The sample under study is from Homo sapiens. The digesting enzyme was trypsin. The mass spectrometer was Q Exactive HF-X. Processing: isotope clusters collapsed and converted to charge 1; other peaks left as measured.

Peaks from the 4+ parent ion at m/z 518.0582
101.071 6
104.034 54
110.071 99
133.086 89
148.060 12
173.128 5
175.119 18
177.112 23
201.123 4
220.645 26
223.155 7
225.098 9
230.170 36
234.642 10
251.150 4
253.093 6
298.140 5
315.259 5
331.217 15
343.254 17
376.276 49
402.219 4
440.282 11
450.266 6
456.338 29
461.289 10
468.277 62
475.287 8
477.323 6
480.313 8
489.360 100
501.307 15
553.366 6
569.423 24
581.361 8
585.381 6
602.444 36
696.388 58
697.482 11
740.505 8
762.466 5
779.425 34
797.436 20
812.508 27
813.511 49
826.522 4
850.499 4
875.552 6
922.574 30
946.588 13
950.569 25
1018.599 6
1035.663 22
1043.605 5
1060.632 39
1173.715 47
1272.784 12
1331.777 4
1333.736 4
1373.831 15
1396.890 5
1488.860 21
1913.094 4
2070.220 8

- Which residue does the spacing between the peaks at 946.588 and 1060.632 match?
  A residue mass of 114.043, that of asparagine (N), matches the observed gap of 114.044.

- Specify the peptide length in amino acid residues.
  The peptide is 14 residues long.

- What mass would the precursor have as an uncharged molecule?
  Neutral mass: 2068.204 Da; formula: (m/z − 1.00728) × 4.

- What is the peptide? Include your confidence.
  (tmt)-THIDTVINALK(tmt)TER 99%

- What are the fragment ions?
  [(110.07, "imm(H)"), (175.12, "y1"), (230.17, "tag ion"), (234.64, "b2(2+)"), (331.22, "b1"), (440.28, "a2"), (450.27, "b2-18"), (468.28, "b2"), (553.37, "a3"), (581.36, "b3"), (696.39, "b4"), (762.47, "y4"), (779.43, "b5-18"), (797.44, "b5"), (875.55, "y5"), (946.59, "y6"), (1043.61, "y7-17"), (1060.63, "y7"), (1173.72, "y8"), (1272.78, "y9"), (1373.83, "y10"), (1488.86, "y11")]

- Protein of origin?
  AP-2 complex subunit alpha-1 (AP2A1, O95782), residues 368 to 381.

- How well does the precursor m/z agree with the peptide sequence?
  Theoretical m/z = 518.0584, thus error = -0.5 ppm.

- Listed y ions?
  y1, y4, y5, y6, y7, y8, y9, y10 and y11.